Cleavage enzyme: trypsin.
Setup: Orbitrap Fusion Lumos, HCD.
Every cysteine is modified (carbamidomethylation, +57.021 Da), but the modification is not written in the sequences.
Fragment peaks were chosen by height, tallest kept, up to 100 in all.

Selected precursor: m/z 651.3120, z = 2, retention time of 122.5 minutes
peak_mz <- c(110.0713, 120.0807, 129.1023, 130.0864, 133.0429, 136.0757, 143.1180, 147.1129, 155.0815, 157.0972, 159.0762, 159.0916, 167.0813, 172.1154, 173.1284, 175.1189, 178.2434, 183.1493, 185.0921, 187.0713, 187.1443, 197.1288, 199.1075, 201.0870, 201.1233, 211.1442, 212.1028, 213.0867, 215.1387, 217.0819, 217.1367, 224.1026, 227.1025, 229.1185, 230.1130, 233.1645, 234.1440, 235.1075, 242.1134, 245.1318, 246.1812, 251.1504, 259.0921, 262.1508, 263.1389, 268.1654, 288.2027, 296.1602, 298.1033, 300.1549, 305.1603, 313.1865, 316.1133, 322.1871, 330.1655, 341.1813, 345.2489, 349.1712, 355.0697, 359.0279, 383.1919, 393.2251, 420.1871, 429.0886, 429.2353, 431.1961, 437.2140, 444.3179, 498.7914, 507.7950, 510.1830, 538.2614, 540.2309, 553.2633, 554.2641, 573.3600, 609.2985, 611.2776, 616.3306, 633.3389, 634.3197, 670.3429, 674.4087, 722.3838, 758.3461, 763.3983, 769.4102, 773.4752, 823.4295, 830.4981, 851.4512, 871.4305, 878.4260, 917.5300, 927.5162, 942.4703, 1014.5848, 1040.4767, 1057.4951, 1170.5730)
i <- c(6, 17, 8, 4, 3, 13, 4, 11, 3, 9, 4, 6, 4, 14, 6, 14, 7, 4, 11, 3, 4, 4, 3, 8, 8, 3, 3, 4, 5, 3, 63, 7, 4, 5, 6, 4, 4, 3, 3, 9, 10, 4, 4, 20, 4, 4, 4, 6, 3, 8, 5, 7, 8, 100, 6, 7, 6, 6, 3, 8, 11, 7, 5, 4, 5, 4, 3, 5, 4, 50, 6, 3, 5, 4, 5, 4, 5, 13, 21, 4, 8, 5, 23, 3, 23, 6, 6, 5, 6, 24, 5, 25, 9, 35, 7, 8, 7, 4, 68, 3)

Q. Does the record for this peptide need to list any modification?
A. No modifications to list.

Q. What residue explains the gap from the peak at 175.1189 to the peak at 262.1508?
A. The residue mass of serine (S) is 87.0320, which matches the gap of 87.0319.

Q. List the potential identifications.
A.
1. MIDALFSFDSR	99%

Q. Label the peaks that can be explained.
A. 120.0807 = imm. F | 175.1189 = y1 | 217.1367 = a2 | 245.1318 = b2 | 262.1508 = y2 | 300.1549 = int. IDA | 431.1961 = b4 | 611.2776 = y5 | 758.3461 = y6 | 871.4305 = y7 | 942.4703 = y8 | 1040.4767 = b9 | 1057.4951 = y9 | 1170.5730 = y10